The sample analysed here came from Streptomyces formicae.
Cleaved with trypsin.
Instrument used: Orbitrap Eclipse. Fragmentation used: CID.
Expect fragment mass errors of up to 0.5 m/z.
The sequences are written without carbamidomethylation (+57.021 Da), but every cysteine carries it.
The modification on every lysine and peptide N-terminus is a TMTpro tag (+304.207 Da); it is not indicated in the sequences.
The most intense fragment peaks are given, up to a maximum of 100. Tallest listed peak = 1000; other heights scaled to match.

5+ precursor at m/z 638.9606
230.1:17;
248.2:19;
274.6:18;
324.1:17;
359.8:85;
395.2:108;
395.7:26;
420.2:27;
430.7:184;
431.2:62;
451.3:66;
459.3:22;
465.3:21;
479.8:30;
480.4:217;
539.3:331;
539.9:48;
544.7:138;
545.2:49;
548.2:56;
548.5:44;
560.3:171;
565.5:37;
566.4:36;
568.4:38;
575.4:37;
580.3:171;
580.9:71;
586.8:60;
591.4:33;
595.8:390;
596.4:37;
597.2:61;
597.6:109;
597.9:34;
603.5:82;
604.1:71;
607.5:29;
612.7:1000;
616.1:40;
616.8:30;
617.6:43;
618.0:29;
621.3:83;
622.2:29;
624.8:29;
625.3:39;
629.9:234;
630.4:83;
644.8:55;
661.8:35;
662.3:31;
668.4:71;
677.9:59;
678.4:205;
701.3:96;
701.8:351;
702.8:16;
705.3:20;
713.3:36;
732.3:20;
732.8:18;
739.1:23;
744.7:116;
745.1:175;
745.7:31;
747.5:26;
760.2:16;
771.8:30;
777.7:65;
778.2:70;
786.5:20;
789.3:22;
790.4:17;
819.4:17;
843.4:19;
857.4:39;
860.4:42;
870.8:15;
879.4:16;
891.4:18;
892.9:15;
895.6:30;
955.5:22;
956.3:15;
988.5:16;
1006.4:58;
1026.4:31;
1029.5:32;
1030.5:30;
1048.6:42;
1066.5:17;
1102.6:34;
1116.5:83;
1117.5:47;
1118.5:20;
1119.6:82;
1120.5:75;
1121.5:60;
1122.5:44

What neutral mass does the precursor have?
The value is 3189.767 Da, the product of (m/z − 1.00728) and 5.

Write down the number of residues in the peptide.
Its length is 23 residues.

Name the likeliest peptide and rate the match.
1. AAEAAAAVEAEIPAQSAEEPKPK: firm

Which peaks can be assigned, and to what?
b(5)++ = 359.8; b(6)++ = 395.2; b(7)++ = 430.7; y(1) = 451.3; b(8)++ = 480.4; y(4)++ = 539.3; b(10)++ = 580.3; y(11)+++ = 597.6; y(13)+++ = 678.4; b(12)++ = 701.3; y(15)+++ = 745.1; b(6) = 789.3; b(7) = 860.4; y(11)++ = 895.6; y(15)++ = 1116.5